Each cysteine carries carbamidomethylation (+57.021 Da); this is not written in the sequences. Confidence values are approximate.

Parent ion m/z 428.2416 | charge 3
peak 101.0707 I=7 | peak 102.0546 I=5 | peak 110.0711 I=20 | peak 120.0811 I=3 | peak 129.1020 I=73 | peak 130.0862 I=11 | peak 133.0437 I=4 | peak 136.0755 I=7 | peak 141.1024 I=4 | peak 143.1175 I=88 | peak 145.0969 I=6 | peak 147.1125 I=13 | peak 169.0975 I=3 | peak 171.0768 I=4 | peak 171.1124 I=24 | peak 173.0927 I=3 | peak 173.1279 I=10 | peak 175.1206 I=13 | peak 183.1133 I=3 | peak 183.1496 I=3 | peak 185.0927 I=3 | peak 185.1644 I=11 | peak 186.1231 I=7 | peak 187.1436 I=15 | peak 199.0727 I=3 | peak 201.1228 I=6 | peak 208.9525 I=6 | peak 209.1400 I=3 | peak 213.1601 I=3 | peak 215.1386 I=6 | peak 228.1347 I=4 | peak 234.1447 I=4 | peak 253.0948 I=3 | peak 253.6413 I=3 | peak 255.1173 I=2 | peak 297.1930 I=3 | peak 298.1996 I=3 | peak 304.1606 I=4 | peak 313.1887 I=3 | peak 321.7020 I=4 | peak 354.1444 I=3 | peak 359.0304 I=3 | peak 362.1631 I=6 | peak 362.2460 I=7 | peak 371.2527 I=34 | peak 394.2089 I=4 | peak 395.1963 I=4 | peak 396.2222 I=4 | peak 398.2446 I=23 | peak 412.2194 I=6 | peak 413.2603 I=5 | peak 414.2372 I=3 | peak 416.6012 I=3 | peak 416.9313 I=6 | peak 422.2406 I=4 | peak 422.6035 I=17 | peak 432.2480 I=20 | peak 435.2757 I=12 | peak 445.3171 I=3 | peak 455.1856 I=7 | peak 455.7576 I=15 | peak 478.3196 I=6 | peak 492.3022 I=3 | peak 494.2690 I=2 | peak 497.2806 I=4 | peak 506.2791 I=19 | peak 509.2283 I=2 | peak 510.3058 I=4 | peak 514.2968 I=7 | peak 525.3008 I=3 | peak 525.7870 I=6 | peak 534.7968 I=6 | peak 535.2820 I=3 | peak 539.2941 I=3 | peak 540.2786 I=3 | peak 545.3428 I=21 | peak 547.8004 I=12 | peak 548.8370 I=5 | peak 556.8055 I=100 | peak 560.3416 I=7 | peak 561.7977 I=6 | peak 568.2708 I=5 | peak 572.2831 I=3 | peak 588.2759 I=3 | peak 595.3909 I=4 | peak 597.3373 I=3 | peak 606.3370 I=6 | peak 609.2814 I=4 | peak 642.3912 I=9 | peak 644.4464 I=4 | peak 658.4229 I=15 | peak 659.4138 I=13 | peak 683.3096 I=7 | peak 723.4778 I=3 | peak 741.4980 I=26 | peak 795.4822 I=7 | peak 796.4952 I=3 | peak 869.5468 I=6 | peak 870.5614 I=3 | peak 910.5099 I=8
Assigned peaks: [(175.1206, "y1"), (304.1606, "y2"), (545.3428, "y4"), (658.4229, "y5"), (795.4822, "y6"), (398.2446, "y6++"), (910.5099, "y7"), (455.7576, "y7++"), (506.2791, "y8++"), (556.8055, "y9++"), (606.3370, "y10++"), (171.1124, "b2"), (497.2806, "y8-H2O++"), (547.8004, "y9-H2O++"), (597.3373, "y10-H2O++"), (143.1175, "a2"), (422.2406, "precursor-H2O+++"), (173.1279, "int VT-CO"), (183.1133, "int VT-H2O"), (201.1228, "int VT"), (253.0948, "int DH"), (455.1856, "int TTDH"), (102.0546, "imm. E"), (110.0711, "imm. H")]
Proposed peptide: AVTTDHILKER
How sure: very strong
Theoretical neutral mass: 1281.7041 Da | Cleavages seen: 9 of 10 | Order not fixed by the main ion series: L8-K9

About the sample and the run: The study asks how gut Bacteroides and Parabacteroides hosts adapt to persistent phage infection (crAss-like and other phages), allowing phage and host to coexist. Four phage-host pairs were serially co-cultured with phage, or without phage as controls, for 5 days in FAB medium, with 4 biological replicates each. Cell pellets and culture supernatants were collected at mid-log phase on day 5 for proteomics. Peptides were generated by digestion with trypsin. Measured on Orbitrap Exploris 480 (HCD).